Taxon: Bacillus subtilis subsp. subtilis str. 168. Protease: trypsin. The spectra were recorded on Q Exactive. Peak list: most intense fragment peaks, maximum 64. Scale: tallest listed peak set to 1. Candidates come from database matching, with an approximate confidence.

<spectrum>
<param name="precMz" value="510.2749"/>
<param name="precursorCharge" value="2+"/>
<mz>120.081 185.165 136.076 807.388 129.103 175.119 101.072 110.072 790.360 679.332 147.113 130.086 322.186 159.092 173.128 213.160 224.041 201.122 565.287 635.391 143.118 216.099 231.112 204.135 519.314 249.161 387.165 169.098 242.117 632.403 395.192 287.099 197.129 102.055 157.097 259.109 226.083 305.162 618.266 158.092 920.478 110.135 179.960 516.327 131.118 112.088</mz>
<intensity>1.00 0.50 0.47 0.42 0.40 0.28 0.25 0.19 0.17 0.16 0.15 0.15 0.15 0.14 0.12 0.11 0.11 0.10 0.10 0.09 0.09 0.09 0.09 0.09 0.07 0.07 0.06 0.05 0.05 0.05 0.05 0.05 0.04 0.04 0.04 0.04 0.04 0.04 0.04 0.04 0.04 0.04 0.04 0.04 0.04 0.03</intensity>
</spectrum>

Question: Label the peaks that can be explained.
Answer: y(1) = 175.119, y(2) = 322.186, y(4) = 565.287, y(5) = 679.332, y(6) = 807.388, y(7) = 920.478, b(2) = 213.160, y(1)-NH3 = 158.092, y(2)-NH3 = 305.162, y(6)-NH3 = 790.360, a(2) = 185.165, Imm-Q = 101.072, Imm-R-NH3 = 112.088, Imm-F = 120.081, Imm-W = 159.092

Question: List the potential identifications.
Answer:
1. VLQNGWFR (very high)